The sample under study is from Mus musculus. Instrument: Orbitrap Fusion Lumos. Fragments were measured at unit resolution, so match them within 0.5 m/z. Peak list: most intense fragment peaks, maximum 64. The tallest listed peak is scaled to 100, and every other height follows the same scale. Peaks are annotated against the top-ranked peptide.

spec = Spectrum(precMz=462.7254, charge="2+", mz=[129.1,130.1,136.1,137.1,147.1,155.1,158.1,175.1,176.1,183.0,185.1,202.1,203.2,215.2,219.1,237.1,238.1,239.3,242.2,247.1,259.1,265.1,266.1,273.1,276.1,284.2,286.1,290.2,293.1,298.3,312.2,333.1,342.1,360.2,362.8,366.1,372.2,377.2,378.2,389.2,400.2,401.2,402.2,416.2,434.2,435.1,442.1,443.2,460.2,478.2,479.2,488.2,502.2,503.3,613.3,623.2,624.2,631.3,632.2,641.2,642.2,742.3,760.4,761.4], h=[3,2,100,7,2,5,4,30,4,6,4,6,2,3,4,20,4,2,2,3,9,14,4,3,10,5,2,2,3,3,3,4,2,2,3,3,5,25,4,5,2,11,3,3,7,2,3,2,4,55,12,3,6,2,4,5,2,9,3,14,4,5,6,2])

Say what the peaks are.
y1 +R 175.1
y2 +T 276.1
y3 +T 377.2
y4 +T 478.2
y5 +Y 641.2
y6 +T 742.3
b2 +(-nh3)-QA 183.0
b3 +T 284.2
y1-NH3 158.1
y2-NH3 259.1
y3-NH3 360.2
y4-H2O 460.2
b6-H2O 631.3
a2 155.1
Y immonium 136.1
y3 isotope 378.2
y4 isotope 479.2
y5 isotope 642.2

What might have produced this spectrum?
(-nh3)-QATYTTTR, 0.99

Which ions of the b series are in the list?
b2 and b3.

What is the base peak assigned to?
m/z 136.1: Y immonium, the immonium ion of tyrosine.

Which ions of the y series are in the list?
y1, y2, y3, y4, y5 and y6.